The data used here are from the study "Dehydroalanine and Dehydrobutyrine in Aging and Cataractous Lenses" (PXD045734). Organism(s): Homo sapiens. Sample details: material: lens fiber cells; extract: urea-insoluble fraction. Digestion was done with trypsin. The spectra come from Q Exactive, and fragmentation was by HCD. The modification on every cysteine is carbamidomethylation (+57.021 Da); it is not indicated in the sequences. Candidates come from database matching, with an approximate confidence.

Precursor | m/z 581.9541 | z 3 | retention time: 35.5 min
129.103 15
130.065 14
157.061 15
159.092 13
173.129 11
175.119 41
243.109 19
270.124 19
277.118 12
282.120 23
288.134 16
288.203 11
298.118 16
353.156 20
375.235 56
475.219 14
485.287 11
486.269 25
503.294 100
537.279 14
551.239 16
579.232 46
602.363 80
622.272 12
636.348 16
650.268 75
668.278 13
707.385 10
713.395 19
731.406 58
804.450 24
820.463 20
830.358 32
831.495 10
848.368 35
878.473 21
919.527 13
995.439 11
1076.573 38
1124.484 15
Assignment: EWGSHAPTFQ[Deamidated]VQSIR
Est. probability: 0.99
Lower-ranked matches: n/a
Matched intensity: 75%; Backbone bonds with an ion: 8 of 14; Measured neutral mass: 1742.840 Da; Order not shown by the fragments: E1-A6, P7-T8
Peaks accounted for: 175.119 y1; 288.203 y2; 375.235 y3; 503.294 y4; 602.363 y5; 731.406 y6; 878.473 y7; 1076.573 y9; 668.278 b6; 485.287 y4-H2O; 486.269 y4-NH3; 713.395 y6-H2O; 298.118 b2-H2O; 579.232 b5-H2O; 650.268 b6-H2O; 848.368 b8-H2O; 995.439 b9-H2O; 1124.484 b10-H2O; 288.134 a2; 277.118 internal FQ[Deamidated]; 282.120 internal GSH; 353.156 internal GSHA; 475.219 internal PTFQ[Deamidated]; 159.092 Imm-W